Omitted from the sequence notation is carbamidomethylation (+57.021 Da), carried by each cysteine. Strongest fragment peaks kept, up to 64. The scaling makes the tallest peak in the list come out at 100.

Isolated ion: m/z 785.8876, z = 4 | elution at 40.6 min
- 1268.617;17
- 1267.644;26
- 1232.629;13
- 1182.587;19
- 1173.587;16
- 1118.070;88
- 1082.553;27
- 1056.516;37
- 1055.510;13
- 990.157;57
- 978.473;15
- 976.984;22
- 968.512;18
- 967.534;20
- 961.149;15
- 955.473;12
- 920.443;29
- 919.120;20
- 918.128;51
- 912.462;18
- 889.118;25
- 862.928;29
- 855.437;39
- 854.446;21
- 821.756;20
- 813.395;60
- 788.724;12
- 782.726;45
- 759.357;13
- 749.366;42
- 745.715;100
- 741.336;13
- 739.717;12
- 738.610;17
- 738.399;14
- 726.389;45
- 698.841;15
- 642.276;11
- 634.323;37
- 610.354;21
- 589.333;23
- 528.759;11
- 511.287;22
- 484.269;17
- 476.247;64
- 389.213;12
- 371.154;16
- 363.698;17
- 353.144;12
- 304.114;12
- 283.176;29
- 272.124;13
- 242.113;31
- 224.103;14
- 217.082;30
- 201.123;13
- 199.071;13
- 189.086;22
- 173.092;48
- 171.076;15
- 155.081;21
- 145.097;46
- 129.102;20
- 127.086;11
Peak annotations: y3 = 389.213; y4 = 476.247; y5 = 589.333; y6 = 726.389; y6++ = 363.698; y7 = 854.446; y8 = 967.534; y8++ = 484.269; y9 = 1082.553; y11 = 1267.644; y11++ = 634.323; y12++ = 698.841; y13++ = 749.366; y15++ = 813.395; y16++ = 862.928; y17++ = 920.443; y18++ = 976.984; y21++ = 1118.070; y21+++ = 745.715; y22++ = 1182.587; y22+++ = 788.724; y23+++ = 821.756; y24+++ = 855.437; y27+++ = 961.149; y28+++ = 990.157; b2 = 173.092; b27+++ = 918.128; y1-H2O = 129.102; y22-H2O++ = 1173.587; b2-H2O = 155.081; b3-H2O = 242.113; b4-H2O = 371.154; b8-H2O = 759.357; a2 = 145.097; int(TS-H2O) = 171.076; int(TS) = 189.086; int(SE-H2O) = 199.071; int(TV) = 201.123; int(SE) = 217.082; int(DVG) = 272.124; int(PGK) = 283.176; int(SES) = 304.114; int(PGKLD) = 511.287; int(PGKLDV) = 610.354
Top candidate: ATSESTTVEPGKLDVGATEGQDLQHISNQK
P(correct): 0.99
Other contenders: -
Molecular formula: C130H214N38O52; Calculated monoisotopic mass: 3139.5269 Da; Bond coverage: 20 of 29; From protein: Aspartate-rich protein 1 (DRICH1, Q6PGQ1); Residues: 37-66; Species: Homo sapiens

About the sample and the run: Sample from Homo sapiens. Fragmentation type: HCD.